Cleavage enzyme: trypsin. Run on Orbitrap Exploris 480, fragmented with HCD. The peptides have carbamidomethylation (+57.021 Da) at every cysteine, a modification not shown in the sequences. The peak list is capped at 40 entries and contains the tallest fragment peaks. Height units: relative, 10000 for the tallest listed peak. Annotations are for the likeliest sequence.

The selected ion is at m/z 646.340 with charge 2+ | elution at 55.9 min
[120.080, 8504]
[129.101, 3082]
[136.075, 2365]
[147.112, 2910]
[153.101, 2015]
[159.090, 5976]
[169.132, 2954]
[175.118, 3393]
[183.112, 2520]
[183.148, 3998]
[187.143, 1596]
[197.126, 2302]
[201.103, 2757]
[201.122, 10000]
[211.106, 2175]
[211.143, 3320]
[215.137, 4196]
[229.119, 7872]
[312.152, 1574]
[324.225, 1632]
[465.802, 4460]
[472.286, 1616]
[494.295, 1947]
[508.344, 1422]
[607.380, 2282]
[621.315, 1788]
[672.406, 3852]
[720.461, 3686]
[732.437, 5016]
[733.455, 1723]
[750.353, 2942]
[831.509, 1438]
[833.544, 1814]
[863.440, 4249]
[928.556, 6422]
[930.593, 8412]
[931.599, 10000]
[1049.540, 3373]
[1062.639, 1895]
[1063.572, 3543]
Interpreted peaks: {"175.12": "y1 +R", "621.32": "y5", "750.35": "y6 +E", "863.44": "y7 +L", "1049.54": "y9 +SV", "312.15": "b3-H2O", "215.14": "a2"}
Peptide call: ELSVLEMLMAR
Confidence: fairly high
Theoretical neutral mass: 1290.6676 Da | Bonds covered: 5 of 10 | Measured neutral mass: 1290.665 Da | Order taken from the database: E1-L2, S3-V4, M7-A10